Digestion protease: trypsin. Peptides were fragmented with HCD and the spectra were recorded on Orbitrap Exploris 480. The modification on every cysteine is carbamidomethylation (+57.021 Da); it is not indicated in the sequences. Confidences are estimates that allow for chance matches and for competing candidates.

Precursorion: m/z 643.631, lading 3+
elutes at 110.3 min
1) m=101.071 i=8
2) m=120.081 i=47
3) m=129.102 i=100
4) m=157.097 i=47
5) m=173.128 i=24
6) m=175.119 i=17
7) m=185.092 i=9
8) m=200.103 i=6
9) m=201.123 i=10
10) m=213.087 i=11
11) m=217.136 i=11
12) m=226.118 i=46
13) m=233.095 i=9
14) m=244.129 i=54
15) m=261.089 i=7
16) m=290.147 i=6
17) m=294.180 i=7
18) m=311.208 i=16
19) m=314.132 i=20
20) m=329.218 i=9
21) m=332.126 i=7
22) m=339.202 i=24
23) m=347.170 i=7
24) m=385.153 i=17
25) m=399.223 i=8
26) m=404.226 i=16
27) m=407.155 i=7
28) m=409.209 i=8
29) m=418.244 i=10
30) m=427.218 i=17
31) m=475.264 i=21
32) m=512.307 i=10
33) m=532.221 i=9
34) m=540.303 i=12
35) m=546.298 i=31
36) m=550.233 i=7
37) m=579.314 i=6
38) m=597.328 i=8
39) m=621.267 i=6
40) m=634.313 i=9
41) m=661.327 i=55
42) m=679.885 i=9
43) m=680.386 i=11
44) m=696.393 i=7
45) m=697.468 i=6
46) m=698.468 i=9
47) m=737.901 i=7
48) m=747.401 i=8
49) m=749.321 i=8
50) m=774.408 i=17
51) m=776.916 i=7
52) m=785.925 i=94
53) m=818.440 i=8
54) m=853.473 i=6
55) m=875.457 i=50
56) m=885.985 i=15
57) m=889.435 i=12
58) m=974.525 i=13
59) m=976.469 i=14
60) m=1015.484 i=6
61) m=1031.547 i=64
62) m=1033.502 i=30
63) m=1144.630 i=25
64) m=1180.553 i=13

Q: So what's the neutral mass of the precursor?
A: By the relation M = (m/z − 1.00728) × 3, M is 1927.871 Da.

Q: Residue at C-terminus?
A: Arginine, written R.

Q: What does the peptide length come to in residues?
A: It has 18 residues.

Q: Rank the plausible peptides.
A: EMAAFAQFGSDLDAATQR (very high, 99%)

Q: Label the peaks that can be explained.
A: 175.119 -> y(1) | 404.226 -> y(3) | 475.264 -> y(4) | 546.298 -> y(5) | 661.327 -> y(6) | 774.408 -> y(7) | 889.435 -> y(8) | 976.469 -> y(9) | 1033.502 -> y(10) | 1180.553 -> y(11) | 261.089 -> b(2) | 332.126 -> b(3) | 550.233 -> b(5) | 621.267 -> b(6) | 749.321 -> b(7) | 1015.484 -> y(10)-H2O | 385.153 -> b(4)-H2O | 532.221 -> b(5)-H2O | 233.095 -> a(2) | 347.170 -> internal FAQ | 407.155 -> internal FGSD | 101.071 -> Q immonium | 120.081 -> F immonium
Likely also present: GVSLPDTLLGVGALTDKDR [z=3] - 157.097 -> b(2) | 244.129 -> b(3) | 290.147 -> y(2) | 634.313 -> y(5) | 747.401 -> y(6) | 818.440 -> y(7) | 875.457 -> y(8) | 974.525 -> y(9) | 1031.547 -> y(10) | 1144.630 -> y(11)